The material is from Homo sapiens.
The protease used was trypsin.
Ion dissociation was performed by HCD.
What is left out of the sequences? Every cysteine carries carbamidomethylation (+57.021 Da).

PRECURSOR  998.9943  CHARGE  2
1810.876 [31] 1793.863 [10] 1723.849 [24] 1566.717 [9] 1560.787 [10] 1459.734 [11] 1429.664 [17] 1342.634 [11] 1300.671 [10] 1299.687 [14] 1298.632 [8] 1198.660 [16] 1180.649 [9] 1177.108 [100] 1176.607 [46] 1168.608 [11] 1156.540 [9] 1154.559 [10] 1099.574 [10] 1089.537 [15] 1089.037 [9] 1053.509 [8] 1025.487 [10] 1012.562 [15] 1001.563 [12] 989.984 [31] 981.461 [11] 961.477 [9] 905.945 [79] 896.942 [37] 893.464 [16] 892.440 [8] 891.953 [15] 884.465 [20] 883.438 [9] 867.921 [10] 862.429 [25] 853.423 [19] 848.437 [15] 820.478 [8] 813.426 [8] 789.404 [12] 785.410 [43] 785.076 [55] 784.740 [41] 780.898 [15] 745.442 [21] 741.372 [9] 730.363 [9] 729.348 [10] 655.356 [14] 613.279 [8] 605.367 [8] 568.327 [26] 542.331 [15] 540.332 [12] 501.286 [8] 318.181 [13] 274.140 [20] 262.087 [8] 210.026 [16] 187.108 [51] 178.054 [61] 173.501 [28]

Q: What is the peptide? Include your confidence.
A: LGFLHSGTAKSVTCTYSPA
Assignment confidence: firm
Runners-up: none

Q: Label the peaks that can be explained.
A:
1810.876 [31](b17) 1793.863 [10](b17-NH3) 1723.849 [24](b16) 1566.717 [9](y15) 1560.787 [10](b15) 1459.734 [11](b14) 1429.664 [17](y14) 1342.634 [11](y13) 1300.671 [10](?) 1299.687 [14](?) 1298.632 [8](?) 1198.660 [16](b12) 1180.649 [9](b12-H2O) 1177.108 [100](?) 1176.607 [46](?) 1168.608 [11](?) 1156.540 [9](?) 1154.559 [10](?) 1099.574 [10](?) 1089.537 [15](?) 1089.037 [9](?) 1053.509 [8](?) 1025.487 [10](?) 1012.562 [15](b10) 1001.563 [12](?) 989.984 [31](precursor-H2O²⁺) 981.461 [11](?) 961.477 [9](?) 905.945 [79](b17²⁺) 896.942 [37](b17-H2O²⁺) 893.464 [16](?) 892.440 [8](?) 891.953 [15](?) 884.465 [20](b9) 883.438 [9](?) 867.921 [10](?) 862.429 [25](b16²⁺) 853.423 [19](b16-H2O²⁺) 848.437 [15](?) 820.478 [8](?) 813.426 [8](b8) 789.404 [12](?) 785.410 [43](?) 785.076 [55](?) 784.740 [41](?) 780.898 [15](b15²⁺) 745.442 [21](?) 741.372 [9](?) 730.363 [9](?) 729.348 [10](?) 655.356 [14](b6) 613.279 [8](?) 605.367 [8](?) 568.327 [26](b5) 542.331 [15](?) 540.332 [12](a5) 501.286 [8](?) 318.181 [13](b3) 274.140 [20](y3) 262.087 [8](internal TC) 210.026 [16](?) 187.108 [51](y2) 178.054 [61](?) 173.501 [28](?)

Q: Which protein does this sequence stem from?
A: Cellular tumor antigen p53 (TP53, P04637), residues 111 to 129.